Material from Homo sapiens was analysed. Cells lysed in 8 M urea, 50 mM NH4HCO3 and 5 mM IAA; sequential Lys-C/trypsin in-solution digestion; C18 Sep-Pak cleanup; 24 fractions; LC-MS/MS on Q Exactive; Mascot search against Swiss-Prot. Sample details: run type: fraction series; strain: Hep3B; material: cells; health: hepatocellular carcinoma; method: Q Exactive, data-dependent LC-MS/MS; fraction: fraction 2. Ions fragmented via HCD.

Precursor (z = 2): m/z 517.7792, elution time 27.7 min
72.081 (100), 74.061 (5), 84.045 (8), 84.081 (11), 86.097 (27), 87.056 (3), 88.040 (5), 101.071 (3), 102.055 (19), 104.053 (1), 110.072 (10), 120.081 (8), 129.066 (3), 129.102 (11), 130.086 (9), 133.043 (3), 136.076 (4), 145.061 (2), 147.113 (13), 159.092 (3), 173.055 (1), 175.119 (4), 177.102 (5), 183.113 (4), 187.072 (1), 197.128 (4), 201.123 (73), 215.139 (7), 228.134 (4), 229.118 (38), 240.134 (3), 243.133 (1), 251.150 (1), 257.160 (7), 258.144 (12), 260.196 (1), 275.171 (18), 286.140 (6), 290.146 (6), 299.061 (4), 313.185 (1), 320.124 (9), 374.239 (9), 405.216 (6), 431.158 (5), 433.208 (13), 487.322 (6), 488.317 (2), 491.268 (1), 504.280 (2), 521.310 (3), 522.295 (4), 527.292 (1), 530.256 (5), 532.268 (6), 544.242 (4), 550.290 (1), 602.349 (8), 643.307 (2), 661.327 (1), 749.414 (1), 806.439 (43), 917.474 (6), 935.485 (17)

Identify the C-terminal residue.
It is lysine (K).

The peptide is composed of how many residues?
It has 9 residues.

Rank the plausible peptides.
VEGFDLVQK
Confidence: confident, 99%
Runners-up: nothing close

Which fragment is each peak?
72.081 = immonium V, 201.123 = a2+, 806.439 = y7+, 229.118 = b2+, 86.097 = immonium L/I, 102.055 = immonium E, 275.171 = y2+, 935.485 = y8+, 147.113 = y1+, 433.208 = b4+, 258.144 = a3+, 129.102 = y1-H2O+, 84.081 = immonium K-NH3, 320.124 = int. GFD, 374.239 = y3+, 130.086 = y1-NH3+, 84.045 = immonium E-H2O, 602.349 = y5+, 120.081 = immonium F, 257.160 = y2-H2O+, 286.140 = b3+, 487.322 = y4+, 405.216 = a4+, 917.474 = y8-H2O+, 88.040 = immonium D, 228.134 = int. VQ, 101.071 = immonium Q, 643.307 = b6-H2O+, 749.414 = y6+, 187.072 = int. EG

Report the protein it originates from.
Perilipin-2 (PLIN2, Q99541), residues 205 to 213.